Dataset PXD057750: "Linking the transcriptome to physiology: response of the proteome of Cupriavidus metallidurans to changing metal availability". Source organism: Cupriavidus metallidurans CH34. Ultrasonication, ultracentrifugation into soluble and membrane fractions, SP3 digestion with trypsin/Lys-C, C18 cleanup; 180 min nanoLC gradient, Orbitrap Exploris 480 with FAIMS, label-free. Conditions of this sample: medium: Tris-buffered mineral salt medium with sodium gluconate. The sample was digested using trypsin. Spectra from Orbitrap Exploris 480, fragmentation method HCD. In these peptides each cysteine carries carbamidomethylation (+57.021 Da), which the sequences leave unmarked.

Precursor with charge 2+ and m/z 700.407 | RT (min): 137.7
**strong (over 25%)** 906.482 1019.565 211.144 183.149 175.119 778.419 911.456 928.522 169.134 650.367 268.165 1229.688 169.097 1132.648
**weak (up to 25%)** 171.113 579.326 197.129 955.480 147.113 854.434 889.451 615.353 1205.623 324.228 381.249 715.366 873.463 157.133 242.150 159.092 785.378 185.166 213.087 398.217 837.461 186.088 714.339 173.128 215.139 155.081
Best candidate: GLPLLQQAYQLR (prob. 0.99)
Matched intensity: 63% | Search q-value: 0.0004 | Organism: Cupriavidus metallidurans | Observed mass: 1398.799 Da | Peptide ends: one end was not made by the enzyme
Explained peaks:
  175.119 y1
  579.326 y4
  650.367 y5
  778.419 y6
  906.482 y7
  1019.565 y8
  1132.648 y9
  1229.688 y10
  615.353 y10^2+
  171.113 b2
  268.165 b3
  381.249 b4
  889.451 y7-17
  183.149 internal LP-28
  211.144 internal LP
  242.150 internal LQ
  324.228 internal LPL